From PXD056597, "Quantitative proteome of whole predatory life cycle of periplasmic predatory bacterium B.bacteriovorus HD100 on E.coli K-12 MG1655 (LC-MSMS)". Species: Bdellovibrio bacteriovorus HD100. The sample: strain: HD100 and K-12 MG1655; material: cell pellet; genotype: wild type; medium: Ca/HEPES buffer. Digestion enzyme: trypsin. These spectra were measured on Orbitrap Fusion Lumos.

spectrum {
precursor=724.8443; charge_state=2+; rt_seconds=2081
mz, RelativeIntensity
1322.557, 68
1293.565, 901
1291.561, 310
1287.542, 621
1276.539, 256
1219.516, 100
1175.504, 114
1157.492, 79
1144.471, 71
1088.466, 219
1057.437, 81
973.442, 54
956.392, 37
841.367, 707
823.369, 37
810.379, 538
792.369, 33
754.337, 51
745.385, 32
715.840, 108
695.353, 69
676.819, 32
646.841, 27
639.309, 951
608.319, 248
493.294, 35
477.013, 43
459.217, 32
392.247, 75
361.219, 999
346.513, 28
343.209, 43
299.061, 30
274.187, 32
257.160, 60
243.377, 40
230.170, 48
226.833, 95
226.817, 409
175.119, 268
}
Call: [TMTpro]-STDSDYDSVR (99%)
Mods: a TMTpro tag on the N-terminus; Chemical formula: C53[13C]7H94N14[15N]2O25; Protein match: Phosphonates-binding protein (B9G79_03830, A0A1Z3N5L2); Taxon: Bdellovibrio bacteriovorus; Neutral mass: 1447.674 Da; Residues whose order the peaks leave open: none
Peak assignments:
y1 175.119
y2 274.187
y3 361.219
y5 639.309
y6 754.337
y7 841.367
y8 956.392
y9 1057.437
b1 392.247
b2 493.294
b3 608.319
b4 695.353
b5 810.379
b6 973.442
b7 1088.466
b8 1175.504
y2-NH3 257.160
y3-H2O 343.209
y4-NH3 459.217
b5-H2O 792.369
b8-H2O 1157.492
precursor-H2O^2+ 715.840